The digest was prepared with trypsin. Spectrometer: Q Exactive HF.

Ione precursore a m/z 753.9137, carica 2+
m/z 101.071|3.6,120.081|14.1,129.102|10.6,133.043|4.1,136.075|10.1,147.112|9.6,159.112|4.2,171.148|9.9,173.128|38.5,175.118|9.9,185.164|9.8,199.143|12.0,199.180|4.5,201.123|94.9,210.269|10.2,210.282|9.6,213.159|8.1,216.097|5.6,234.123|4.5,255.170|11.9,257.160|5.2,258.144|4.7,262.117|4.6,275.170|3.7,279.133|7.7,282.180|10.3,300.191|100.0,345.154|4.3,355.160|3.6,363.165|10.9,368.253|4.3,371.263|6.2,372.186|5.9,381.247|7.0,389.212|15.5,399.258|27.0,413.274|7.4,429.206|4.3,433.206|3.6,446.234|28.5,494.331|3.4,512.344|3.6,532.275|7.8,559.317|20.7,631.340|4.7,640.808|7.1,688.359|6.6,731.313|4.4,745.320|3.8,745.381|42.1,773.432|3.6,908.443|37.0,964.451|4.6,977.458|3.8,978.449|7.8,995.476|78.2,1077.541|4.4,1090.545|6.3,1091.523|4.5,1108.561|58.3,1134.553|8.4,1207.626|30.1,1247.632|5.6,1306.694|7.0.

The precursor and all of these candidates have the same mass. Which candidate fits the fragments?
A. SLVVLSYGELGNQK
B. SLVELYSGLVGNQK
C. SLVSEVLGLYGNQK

Candidate A: SLVVLSYGELGNQK.

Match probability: 0.99
Fragment assignments:
147.112	y1+
275.170	y2+
389.212	y3+
446.234	y4+
559.317	y5+
688.359	y6+
745.381	y7+
908.443	y8+
995.476	y9+
1108.561	y10+
1207.626	y11+
1306.694	y12+
201.123	b2+
300.191	b3+
399.258	b4+
512.344	b5+
129.102	y1-H2O+
257.160	y2-H2O+
258.144	y2-NH3+
372.186	y3-NH3+
429.206	y4-NH3+
977.458	y9-H2O+
978.449	y9-NH3+
1090.545	y10-H2O+
1091.523	y10-NH3+
282.180	b3-H2O+
381.247	b4-H2O+
494.331	b5-H2O+
173.128	a2+
371.263	a4+
171.148	VV-CO internal
185.164	LV-CO internal
199.143	VV internal
213.159	LV internal
101.071	immonium Q
136.075	immonium Y